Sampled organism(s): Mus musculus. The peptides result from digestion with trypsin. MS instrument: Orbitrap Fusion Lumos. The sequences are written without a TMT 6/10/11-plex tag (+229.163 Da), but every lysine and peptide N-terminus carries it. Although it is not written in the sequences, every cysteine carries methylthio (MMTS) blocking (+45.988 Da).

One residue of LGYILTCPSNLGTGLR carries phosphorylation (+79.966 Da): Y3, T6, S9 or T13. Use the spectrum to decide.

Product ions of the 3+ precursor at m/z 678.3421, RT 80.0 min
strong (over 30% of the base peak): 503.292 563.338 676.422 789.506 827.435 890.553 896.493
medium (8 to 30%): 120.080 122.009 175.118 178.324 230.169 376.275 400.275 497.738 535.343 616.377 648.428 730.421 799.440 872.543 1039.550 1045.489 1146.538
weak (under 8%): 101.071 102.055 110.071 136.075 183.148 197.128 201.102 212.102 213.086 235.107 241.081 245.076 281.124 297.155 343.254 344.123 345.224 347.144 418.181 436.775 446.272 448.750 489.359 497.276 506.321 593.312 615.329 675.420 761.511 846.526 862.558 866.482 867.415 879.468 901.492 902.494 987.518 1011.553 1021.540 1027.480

Supporting ion data: y9++ at 497.738, b6 at 890.553 and b7 at 1039.550. Fit: S9, not T6. Checked against y5 at 503.292, y6 at 616.377 and y7 at 730.421: S9 fits, no fit for T13. Placement on S9 fits b3 at 563.338, b4 at 676.422 and b5 at 789.506; placement on Y3 does not. The peptide is LGYILTCPS[+79.9663]NLGTGLR; the site is S9.

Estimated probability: 99%
Fragment assignments: {"136.075": "Y immonium", "175.118": "y1", "230.169": "intact tag", "343.254": "b1", "345.224": "y3", "400.275": "b2", "446.272": "y4", "448.750": "y9-H3PO4++", "497.738": "y9++", "503.292": "y5", "535.343": "a3", "563.338": "b3", "616.377": "y6", "648.428": "a4", "676.422": "b4", "730.421": "y7", "761.511": "a5", "789.506": "b5", "799.440": "y8-H3PO4", "862.558": "a6", "872.543": "b6-H2O", "890.553": "b6", "896.493": "y9-H3PO4", "1011.553": "a7", "1021.540": "b7-H2O", "1039.550": "b7", "1045.489": "y10-H3PO4", "1146.538": "y11-H3PO4"}